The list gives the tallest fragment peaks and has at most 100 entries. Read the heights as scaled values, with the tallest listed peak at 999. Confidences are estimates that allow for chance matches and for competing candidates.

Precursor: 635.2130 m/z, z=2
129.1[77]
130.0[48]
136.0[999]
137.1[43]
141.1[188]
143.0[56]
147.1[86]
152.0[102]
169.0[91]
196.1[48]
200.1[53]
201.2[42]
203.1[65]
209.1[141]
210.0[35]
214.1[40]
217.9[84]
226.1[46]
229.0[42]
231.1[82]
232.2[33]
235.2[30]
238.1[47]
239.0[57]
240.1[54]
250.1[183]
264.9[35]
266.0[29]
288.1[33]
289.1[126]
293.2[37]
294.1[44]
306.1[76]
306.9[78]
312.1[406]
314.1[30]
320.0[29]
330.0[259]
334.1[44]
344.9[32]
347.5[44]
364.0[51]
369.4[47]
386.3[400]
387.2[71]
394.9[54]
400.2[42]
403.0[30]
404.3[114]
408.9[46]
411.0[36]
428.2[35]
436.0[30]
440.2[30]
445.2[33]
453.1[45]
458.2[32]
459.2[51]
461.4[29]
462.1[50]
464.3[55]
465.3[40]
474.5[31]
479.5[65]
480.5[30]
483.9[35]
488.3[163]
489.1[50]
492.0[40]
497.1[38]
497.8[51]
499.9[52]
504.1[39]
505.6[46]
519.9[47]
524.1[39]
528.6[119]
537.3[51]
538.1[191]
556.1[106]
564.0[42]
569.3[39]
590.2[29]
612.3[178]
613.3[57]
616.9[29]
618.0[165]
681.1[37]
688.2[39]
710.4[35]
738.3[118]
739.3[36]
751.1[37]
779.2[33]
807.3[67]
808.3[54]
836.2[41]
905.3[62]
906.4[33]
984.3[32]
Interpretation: S(ph)VS(ph)GS(ph)PEPAAK - confident, 99%
Modifications: phosphorylation on S1, phosphorylation on S3 and phosphorylation on S5
Molecular formula: C43H75N12O26P3
Monoisotopic mass: 1268.4128 Da
Explained intensity: 20%
From protein: Serine/arginine repetitive matrix protein 1 (Srrm1, Q52KI8)
Protein positions: 793-803
Protein's organism: Mus musculus
Fragment assignments: y1 at 147.1 | y2 at 217.9 | y3 at 289.1 | y4 at 386.3 | y6 at 612.3 | y8 at 836.2 | y1-H2O at 129.1 | y8-H3PO4 at 738.3 | y9-H3PO4 at 905.3 | b2-H3PO4 at 169.0 | a2 at 239.0 | y4+i at 387.2 | y6+i at 613.3 | y8-H3PO4+i at 739.3 | y9-H3PO4+i at 906.4

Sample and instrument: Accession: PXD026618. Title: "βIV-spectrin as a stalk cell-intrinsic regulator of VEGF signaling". Sample species: Mus musculus. The sample: material: endothelial cells; extract: phosphopeptide enrichment, TiO2. Acquisition instrument: Orbitrap Fusion Lumos. Fragment masses are of low resolution, good to about 0.5 m/z.